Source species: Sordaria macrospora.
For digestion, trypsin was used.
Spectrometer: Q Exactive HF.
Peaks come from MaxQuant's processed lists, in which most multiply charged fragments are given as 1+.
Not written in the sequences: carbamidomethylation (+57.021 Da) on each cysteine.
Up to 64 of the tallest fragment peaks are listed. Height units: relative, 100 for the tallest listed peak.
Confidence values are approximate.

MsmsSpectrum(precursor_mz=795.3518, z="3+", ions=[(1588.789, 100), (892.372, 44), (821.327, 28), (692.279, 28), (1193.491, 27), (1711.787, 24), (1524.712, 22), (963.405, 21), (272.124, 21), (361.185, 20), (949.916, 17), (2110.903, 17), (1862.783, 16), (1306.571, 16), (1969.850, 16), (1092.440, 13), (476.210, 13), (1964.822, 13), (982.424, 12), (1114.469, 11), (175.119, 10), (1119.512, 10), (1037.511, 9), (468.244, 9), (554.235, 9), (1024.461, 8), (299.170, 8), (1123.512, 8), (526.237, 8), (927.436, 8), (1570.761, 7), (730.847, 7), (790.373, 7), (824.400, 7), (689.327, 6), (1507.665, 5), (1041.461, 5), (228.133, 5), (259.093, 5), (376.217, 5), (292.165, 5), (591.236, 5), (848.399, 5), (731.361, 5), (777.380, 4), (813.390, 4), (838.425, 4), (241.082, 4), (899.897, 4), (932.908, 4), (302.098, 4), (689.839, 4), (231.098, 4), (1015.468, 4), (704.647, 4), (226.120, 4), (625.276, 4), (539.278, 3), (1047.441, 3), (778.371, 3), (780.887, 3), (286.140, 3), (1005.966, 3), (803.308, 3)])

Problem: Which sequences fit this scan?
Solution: GVEEADGEYKLTEAAETDDGER
Confidence: very strong
Close rivals: none found

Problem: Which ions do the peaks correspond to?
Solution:
mz,ion
892.372,y8+
821.327,y7+
692.279,y6+
1193.491,y11+
963.405,y9+
272.124,int EAA
361.185,y3+
949.916,y17++
1306.571,y12+
1969.850,y18+
1092.440,y10+
476.210,y4+
1114.469,y20++
175.119,y1+
790.373,y14-H2O++
1041.461,y19-NH3++
259.093,int EE
292.165,int YK
591.236,y5+
241.082,int EE-H2O
302.098,int DGE
231.098,int TE
286.140,b3+
803.308,y7-H2O+

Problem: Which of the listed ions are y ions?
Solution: y1, y3, y4, y5, y6, y7, y8, y9, y10, y11, y12, y17, y18 and y20.

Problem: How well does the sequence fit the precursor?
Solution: By calculation the m/z is 795.3506, which means an error of +1.5 ppm.

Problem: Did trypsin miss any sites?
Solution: 1, after K10.